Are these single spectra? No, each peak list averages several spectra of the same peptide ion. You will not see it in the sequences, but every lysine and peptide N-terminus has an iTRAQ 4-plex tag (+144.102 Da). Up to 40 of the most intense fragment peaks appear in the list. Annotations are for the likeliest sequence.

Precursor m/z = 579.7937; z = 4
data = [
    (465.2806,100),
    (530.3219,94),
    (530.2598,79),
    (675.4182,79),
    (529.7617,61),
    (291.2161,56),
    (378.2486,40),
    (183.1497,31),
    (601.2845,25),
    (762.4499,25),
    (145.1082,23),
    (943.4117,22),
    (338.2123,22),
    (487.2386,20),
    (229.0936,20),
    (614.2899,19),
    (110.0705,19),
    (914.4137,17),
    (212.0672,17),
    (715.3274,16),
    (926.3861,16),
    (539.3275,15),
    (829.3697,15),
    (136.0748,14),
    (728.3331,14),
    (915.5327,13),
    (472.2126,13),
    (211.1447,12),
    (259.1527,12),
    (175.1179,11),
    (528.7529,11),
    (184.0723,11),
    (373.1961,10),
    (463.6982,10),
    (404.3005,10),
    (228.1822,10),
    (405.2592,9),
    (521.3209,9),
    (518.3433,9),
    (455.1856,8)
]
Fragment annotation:
291.2161 → y1
378.2486 → y2
465.2806 → y3
675.4182 → y5
338.2123 → y5^2
762.4499 → y6
259.1527 → b1
373.1961 → b2
487.2386 → b3
601.2845 → b4
715.3274 → b5
829.3697 → b6
943.4117 → b7
926.3861 → b7-NH3
183.1497 → int. PL-CO
211.1447 → int. PL
229.0936 → int. NN
145.1082 → tag ion
Possible sequences:
* NNNNNNNINNGNVSPLSSK [99%]
Bonds covered: 12 of 18; Residues the ladder does not order: I8-V13, P15-L16

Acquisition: Organism(s): Plasmodium falciparum. Precursor fragmentation: HCD.